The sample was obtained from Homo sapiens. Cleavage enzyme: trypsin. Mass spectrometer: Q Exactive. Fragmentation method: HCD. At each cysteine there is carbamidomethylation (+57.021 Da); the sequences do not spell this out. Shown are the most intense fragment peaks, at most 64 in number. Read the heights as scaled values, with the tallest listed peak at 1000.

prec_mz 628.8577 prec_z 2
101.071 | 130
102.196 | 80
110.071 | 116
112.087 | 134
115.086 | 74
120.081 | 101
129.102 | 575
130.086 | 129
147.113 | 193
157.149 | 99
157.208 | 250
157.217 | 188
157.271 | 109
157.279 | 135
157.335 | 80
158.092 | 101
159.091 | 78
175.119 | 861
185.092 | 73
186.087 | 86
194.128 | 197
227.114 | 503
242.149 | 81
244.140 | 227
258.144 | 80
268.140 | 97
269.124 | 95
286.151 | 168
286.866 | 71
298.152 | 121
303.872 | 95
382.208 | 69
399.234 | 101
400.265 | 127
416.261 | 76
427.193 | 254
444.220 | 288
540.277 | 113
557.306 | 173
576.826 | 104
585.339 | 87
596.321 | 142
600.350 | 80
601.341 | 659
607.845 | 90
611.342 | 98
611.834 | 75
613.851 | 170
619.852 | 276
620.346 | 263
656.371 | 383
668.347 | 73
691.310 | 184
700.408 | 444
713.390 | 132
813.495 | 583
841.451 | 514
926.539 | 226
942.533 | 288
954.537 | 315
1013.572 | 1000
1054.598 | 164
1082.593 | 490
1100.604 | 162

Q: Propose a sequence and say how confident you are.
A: {"SRAELVGQLQR": "99%"}

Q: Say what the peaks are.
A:
y1	175.119
y3	416.261
y5	601.341
y6	700.408
y7	813.495
y8	942.533
y9	1013.572
y10^2+	585.339
b2	244.140
b4	444.220
b5	557.306
b6	656.371
b7	713.390
b8	841.451
b9	954.537
b10	1082.593
y1-17	158.092
y2-17	286.151
y3-17	399.234
y10-17^2+	576.826
b2-17	227.114
b3-17	298.152
b4-17	427.193
b5-17	540.277
a9	926.539
a10	1054.598
precursor-18^2+	619.852
precursor-17^2+	620.346
GQ internal	186.087
QL internal	242.149
imm. Q	101.071
imm. R-17	112.087